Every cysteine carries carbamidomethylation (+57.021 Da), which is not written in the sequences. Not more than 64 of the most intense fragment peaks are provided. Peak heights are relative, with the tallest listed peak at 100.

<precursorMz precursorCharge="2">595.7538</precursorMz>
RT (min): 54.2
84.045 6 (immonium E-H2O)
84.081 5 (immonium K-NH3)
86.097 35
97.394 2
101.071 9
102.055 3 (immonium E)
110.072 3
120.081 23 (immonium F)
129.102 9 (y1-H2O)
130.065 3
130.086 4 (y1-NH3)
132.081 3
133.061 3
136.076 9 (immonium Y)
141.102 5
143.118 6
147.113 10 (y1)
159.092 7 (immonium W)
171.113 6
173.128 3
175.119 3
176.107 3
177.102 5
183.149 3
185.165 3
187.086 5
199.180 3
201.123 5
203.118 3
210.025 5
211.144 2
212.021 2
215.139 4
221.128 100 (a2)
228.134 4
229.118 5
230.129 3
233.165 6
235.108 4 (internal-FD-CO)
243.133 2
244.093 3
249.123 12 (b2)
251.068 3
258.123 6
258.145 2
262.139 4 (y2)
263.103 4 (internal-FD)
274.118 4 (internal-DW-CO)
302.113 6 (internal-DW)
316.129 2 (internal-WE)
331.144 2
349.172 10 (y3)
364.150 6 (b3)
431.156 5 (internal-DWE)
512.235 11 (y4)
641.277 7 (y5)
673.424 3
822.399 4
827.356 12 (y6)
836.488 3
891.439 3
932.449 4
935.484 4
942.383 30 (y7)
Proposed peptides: {"TFDWEYSDK": "near certain"}
PTMs: none
Molecular formula: C55H71N11O19
Error: +0.2 ppm
Stretches of unproven order: T1-F2

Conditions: The sample material stems from Porites lobata. Recorded for this sample: material: coral fragment; extract: host S9 post-mitochondrial protein fraction, tryptic digest. Protein digestion was performed with trypsin. How were the spectra acquired? On Q Exactive, using HCD.